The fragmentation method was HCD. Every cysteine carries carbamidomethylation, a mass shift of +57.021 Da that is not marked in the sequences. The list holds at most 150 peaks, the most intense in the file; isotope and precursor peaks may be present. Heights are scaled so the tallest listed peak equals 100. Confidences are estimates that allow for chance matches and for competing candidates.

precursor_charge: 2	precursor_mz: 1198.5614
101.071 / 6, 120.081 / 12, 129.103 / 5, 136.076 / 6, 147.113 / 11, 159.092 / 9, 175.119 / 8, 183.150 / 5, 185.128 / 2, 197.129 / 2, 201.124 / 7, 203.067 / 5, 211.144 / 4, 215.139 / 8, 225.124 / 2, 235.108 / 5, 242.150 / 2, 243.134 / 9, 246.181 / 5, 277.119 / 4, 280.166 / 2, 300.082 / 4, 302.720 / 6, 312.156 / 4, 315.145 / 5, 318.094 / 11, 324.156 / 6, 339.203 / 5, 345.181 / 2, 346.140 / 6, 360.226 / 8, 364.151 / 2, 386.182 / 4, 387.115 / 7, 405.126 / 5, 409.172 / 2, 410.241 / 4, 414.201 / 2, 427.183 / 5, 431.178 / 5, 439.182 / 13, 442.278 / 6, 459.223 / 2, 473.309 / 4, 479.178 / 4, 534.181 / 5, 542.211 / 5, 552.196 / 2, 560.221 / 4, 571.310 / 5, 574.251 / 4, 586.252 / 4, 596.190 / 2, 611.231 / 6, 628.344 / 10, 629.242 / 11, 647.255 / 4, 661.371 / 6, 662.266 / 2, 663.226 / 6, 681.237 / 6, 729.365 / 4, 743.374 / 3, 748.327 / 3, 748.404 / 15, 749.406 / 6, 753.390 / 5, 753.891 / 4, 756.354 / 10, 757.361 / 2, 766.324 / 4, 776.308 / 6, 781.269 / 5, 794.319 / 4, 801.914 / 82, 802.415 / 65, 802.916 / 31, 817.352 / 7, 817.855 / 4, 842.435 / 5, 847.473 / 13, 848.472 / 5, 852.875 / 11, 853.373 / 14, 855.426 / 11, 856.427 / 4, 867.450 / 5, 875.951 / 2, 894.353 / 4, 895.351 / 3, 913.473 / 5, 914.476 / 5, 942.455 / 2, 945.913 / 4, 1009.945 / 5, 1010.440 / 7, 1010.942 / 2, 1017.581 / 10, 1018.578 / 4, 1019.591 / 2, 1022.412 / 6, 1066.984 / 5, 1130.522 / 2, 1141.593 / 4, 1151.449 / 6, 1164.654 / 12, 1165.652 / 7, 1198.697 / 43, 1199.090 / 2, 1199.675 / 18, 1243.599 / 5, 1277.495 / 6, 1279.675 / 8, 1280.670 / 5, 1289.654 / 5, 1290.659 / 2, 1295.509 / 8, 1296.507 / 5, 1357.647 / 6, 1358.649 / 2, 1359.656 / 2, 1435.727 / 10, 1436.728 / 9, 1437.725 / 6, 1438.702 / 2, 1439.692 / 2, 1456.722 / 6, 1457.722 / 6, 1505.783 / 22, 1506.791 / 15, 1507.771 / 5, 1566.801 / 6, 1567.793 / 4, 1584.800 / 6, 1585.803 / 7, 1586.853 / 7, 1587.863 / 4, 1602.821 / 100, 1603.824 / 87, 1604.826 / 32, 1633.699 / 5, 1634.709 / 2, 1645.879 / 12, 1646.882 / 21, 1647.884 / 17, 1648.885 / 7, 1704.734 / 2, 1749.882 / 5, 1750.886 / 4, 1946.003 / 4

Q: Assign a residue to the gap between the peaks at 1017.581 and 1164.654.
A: The gap equals 147.073 and corresponds to phenylalanine (F), which has a residue mass of 147.068.

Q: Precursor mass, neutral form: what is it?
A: Using (m/z − 1.00728) × 2, the mass is 2395.108 Da.

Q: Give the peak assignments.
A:
- 120.08: imm(F)
- 129.10: y(1)-H2O
- 147.11: y(1)
- 201.12: int LS
- 203.07: int SD
- 215.14: a(2)
- 225.12: b(2)-H2O
- 235.11: int SF
- 243.13: b(2)
- 246.18: y(2)
- 300.08: int SDD-H2O
- 312.16: b(3)-H2O
- 318.09: int SDD
- 324.16: int PPE
- 360.23: y(3)
- 405.13: int SDDS
- 427.18: b(4)-H2O
- 431.18: int LSDD
- 439.18: int PPED
- 473.31: y(4)
- 542.21: b(5)-H2O
- 560.22: b(5)
- 586.25: int PPEDF
- 629.24: b(6)-H2O
- 647.26: b(6)
- 661.37: y(6)
- 748.40: y(7)
- 749.41: y(7) 13C
- 753.39: y(14)^2+
- 753.89: y(14)^2+ 13C
- 766.32: a(7)
- 776.31: b(7)-H2O
- 794.32: b(7)
- 801.91: y(15)^2+
- 802.42: y(15)^2+ 13C
- 802.92: y(15)^2+ 13C2
- 847.47: y(8)
- 848.47: y(8) 13C
- 1017.58: y(10)
- 1018.58: y(10) 13C
- 1164.65: y(11)
- 1165.65: y(11) 13C
- 1279.68: y(12)
- 1280.67: y(12) 13C
- 1505.78: y(14)
- 1506.79: y(14) 13C
- 1584.80: y(15)-H2O
- 1585.80: y(15)-NH3
- 1602.82: y(15)
- 1603.82: y(15) 13C
- 1604.83: y(15) 13C2
- 1749.88: y(16)
- 1750.89: y(16) 13C

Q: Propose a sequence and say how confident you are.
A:
1. ELSDDSFPPEDFGIVSGMLNVK, probability 0.90